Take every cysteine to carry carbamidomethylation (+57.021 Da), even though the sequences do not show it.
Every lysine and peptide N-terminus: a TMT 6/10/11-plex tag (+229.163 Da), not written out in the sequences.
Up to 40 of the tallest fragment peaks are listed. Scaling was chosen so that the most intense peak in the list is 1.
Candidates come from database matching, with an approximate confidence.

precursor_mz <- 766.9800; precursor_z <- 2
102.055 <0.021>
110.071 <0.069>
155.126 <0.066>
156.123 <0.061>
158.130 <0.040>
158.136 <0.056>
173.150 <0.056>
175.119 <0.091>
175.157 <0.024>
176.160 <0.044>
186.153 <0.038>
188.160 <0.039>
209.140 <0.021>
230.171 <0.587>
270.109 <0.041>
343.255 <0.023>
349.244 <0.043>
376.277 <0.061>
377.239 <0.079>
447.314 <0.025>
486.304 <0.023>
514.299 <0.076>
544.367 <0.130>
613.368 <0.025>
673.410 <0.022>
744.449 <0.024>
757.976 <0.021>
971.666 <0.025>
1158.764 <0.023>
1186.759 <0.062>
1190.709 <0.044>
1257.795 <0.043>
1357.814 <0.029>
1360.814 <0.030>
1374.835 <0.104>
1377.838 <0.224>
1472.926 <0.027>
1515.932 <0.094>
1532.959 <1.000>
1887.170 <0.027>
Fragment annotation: 175.119 [y1] | 1190.709 [y9] | 343.255 [b1] | 971.666 [b5] | 1186.759 [b7] | 1257.795 [b8] | 1158.764 [a7] | 757.976 [precursor-H2O++] | 1532.959 [precursor] | 230.171 [cleaved tag]
Shortlist:
1. IKSLASQATR	strong
Modifications: only the fixed ones
Error: +0.2 ppm
Intensity explained: 54%
Bonds covered: 5 of 9
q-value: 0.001
Protein's organism: Homo sapiens
Precursor neutral mass: 1531.945 Da
Order taken from the database: K2-A5, S6-Q7

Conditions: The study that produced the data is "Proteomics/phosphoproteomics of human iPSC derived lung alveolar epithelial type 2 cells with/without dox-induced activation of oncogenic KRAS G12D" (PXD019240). The sample analysed here came from Homo sapiens. Digestion protease: trypsin. Measured on Q Exactive HF-X. The peak lists were processed by MaxQuant, which moves fragments of known charge to their 1+ m/z.